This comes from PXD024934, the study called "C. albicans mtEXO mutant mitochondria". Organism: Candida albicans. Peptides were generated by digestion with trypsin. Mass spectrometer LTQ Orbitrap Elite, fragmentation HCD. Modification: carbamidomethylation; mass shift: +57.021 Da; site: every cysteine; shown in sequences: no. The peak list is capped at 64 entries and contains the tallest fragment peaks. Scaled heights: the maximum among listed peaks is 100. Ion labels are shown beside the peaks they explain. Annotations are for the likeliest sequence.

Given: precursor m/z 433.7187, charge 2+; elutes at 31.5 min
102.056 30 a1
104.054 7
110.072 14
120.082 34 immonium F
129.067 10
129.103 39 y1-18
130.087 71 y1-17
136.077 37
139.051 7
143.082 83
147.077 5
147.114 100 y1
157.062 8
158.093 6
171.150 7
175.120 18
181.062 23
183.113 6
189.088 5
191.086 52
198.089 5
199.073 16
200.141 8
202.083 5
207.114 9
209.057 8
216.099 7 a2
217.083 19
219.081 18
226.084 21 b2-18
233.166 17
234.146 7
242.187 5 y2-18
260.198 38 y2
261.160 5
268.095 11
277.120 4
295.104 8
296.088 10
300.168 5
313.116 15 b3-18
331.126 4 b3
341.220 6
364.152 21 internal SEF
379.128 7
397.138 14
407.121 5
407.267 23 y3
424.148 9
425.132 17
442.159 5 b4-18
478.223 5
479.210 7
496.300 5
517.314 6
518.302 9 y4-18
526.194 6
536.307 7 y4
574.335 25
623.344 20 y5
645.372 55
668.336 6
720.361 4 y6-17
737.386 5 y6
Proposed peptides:
* ENSEFIK [0.99]
Modified residues: none
Backbone bonds with an ion: 6 of 6
Residues whose order the peaks leave open: none